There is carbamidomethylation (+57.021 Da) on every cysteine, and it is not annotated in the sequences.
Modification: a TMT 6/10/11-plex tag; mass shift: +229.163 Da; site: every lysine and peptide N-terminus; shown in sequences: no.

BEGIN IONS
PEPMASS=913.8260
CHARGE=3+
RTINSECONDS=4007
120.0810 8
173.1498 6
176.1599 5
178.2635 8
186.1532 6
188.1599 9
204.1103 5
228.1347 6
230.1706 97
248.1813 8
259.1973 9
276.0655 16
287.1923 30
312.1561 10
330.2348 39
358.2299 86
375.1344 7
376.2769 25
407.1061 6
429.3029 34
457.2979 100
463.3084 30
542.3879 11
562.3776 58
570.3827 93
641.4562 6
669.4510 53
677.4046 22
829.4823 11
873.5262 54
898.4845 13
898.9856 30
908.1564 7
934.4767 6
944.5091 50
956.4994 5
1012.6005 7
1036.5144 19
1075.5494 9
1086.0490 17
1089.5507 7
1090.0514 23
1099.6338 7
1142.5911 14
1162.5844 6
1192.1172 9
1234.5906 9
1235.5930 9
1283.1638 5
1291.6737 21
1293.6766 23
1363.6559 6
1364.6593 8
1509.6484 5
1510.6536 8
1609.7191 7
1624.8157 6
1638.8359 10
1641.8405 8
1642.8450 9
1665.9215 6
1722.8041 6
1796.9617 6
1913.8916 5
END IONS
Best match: GAVLVCDMSSNFLSRPVDVSK
Certainty: near certain
Other possibilities: none found
PTMs: only the fixed ones
Formula: C113[13C]8H201N29[15N]2O36S2
Precursor mass error: +2.2 ppm
Explained intensity: 74%
Backbone bonds with an ion: 15 of 20
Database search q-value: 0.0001
Peak annotations:
| m/z | ion |
|---|---|
| 376.2769 | y1 +K |
| 463.3084 | y2 +S |
| 562.3776 | y3 +V |
| 677.4046 | y4 +D |
| 873.5262 | y6 +PV |
| 898.4845 | y14++ |
| 287.1923 | b1 +G |
| 358.2299 | b2 +A |
| 457.2979 | b3 +V |
| 570.3827 | b4 +L |
| 669.4510 | b5 +V |
| 829.4823 | b6 +C |
| 944.5091 | b7 +D |
| 1075.5494 | b8 +M |
| 1162.5844 | b9 +S |
| 1363.6559 | b11 +SN |
| 1089.5507 | b18++ |
| 1012.6005 | y7-NH3 |
| 1099.6338 | y8-NH3 |
| 259.1973 | a1 |
| 330.2348 | a2 |
| 429.3029 | a3 |
| 542.3879 | a4 |
| 641.4562 | a5 |
| 908.1564 | precursor-NH3+++ |
| 276.0655 | internal-CD |
| 312.1561 | internal-PVD |
| 375.1344 | internal-VCD |
| 407.1061 | internal-CDM |
| 120.0810 | Imm-F |
| 230.1706 | intact tag |
| 1364.6593 | b11 13C |

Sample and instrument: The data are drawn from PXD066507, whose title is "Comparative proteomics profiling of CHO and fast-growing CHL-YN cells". In terms of species, the sample is from Cricetulus griseus. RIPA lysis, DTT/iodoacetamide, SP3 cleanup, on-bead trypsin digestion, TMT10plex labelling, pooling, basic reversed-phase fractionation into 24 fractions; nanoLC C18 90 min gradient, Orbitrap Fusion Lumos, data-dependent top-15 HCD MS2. The sample: tmt channels: CHO-K1-IgG cells, CHL-YN-IgG cells, lung tissue (triplicates); fraction: 24. Proteins were subjected to digestion with trypsin. These are HCD spectra acquired on Orbitrap Fusion Lumos.